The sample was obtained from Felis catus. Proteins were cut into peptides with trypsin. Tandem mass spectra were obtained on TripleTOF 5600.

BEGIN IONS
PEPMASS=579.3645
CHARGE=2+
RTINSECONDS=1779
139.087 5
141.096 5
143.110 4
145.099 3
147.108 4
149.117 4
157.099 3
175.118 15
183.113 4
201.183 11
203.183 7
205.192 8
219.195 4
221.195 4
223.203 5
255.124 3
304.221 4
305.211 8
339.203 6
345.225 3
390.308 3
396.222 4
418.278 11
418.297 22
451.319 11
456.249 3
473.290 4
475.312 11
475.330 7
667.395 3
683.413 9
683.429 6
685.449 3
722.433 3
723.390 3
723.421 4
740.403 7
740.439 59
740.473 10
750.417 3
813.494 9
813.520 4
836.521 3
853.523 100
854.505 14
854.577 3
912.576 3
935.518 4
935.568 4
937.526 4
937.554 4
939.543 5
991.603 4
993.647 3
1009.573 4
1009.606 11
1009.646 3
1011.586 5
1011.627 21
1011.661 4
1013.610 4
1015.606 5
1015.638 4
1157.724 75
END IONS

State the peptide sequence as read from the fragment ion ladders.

The 2+ precursor at m/z 579.3645 corresponds to a neutral mass of 1156.714 Da.

With water plus a proton (19.018) as the starting point, the y ladder from the C-terminus reads:
y1 175.118: +156.100 = R
y3 345.225: +170.107 = possibly A + V, or G + L/I (order not shown)
y4 473.290: +128.065 = Q
y6 683.413: +210.123 = possibly L/I + P (order not shown)
y7 740.439: +57.026 = G
Remaining mass between the last y ion and MH+: 417.28 = L/I with the terminal +304.21

Reading from the N-terminal end, the b series starts at a proton (1.007):
b1 418.297: +417.290 = L/I with the terminal +304.21
b2 475.312: +57.015 = G
b4 685.449: +210.137 = possibly L/I + P (order not shown)
b5 813.520: +128.071 = Q
b6 912.576: +99.056 = V
Final b -> MH+ less water: 227.14 = possibly A + R, or L/I + N, or Q + V (order not shown)

The complement of y 175.118 lies 71.04 from b 912.576: A

Combined: [iTRAQ8plex]-LG<210.137>QVAR. These steps give only the mass of each gap. L = Leu or Ile.

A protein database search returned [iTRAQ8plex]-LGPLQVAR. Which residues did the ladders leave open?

Gap 210.137 -> PL (210.137)
Peptide mass: 1156.723 Da (calculated).

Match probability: 99%
Annotated peaks: {"y1": 175.12, "y3": 345.23, "y4": 473.29, "y6": 683.41, "y7": 740.44, "b1": 418.30, "b2": 475.31, "b4": 685.45, "b5": 813.52, "b6": 912.58, "y4-NH3": 456.25, "y7-NH3": 723.42, "a1": 390.31, "parent": 1157.72, "PLQ internal": 339.20, "GPLQ internal": 396.22, "intact tag": 305.21}